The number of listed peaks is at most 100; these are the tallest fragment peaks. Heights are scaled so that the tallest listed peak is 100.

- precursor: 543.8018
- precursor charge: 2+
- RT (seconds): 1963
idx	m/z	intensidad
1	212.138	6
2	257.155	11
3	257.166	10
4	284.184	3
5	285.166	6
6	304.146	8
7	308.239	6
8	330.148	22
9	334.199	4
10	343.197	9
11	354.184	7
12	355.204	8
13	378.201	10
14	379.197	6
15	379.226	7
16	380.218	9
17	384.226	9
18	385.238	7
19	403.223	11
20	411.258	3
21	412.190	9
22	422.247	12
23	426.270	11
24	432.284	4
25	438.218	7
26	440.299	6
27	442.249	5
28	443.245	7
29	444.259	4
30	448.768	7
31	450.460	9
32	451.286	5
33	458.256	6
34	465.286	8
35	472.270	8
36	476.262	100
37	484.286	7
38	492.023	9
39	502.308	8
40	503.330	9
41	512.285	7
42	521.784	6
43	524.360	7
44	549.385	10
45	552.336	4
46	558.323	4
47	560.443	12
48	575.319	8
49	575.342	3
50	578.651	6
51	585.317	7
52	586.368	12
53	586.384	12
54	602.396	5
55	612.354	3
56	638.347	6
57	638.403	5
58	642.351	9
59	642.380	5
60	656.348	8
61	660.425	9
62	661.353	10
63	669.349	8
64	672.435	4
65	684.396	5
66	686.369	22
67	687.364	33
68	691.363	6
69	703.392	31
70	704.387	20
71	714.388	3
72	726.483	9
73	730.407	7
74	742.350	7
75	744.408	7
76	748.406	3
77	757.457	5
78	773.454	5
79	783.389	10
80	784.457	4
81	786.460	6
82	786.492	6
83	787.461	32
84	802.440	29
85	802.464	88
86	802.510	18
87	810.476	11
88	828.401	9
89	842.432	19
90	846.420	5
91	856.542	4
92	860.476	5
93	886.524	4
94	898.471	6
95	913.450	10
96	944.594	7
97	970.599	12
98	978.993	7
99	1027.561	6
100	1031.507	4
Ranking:
- [Carbamidomethyl]-NIVQVPMTK	leaning
Precursor neutral mass: 1085.589 Da
Marked peaks: 257.17 a2, 379.20 y3, 384.23 b3, 476.26 y4, 484.29 a4, 512.29 b4, 575.32 y5, 703.39 y6, 802.44 y7

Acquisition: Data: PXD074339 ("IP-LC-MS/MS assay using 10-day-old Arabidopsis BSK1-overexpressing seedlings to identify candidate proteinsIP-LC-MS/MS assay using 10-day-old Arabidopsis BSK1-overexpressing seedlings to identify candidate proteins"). Source species: Arabidopsis thaliana. Conditions of this sample: material: seedlings; time: 10 days; extract: anti-GFP immunoprecipitation. Protein cleavage by trypsin. Spectra were acquired by CID fragmentation; the instrument was timsTOF Pro.